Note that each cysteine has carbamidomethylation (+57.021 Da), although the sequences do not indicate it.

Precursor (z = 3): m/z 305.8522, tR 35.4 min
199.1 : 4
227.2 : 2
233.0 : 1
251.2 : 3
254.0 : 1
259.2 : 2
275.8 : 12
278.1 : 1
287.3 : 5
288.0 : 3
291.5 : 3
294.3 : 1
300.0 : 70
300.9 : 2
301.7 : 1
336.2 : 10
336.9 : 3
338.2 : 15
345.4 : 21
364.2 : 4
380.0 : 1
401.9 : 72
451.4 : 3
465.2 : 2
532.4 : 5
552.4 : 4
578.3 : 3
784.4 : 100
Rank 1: LIHTLYR, 0.99
Theoretical neutral mass: 914.5338 Da; Precursor mass error: +1.1 ppm; Bond coverage: 5 of 6; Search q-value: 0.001; Protein's organism: Nephila pilipes; Neutral mass: 914.535 Da
Fragment matches:
ion	m/z
a2	199.1
b2	227.2
p-H2O+++	300.0
a3 or y5-H2O++	336.2
y2	338.2
y5++	345.4
b3	364.2
y6++	401.9
y3	451.4
b4	465.2
y4	552.4
b5	578.3

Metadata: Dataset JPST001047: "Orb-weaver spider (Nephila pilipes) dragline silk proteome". The biological material was derived from Nephila pilipes. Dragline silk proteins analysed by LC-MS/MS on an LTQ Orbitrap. Conditions of this sample: material: dragline silk. For digestion, trypsin was used. Data acquired on LTQ Orbitrap. Low-resolution MS/MS; allow 0.5 m/z on fragment masses.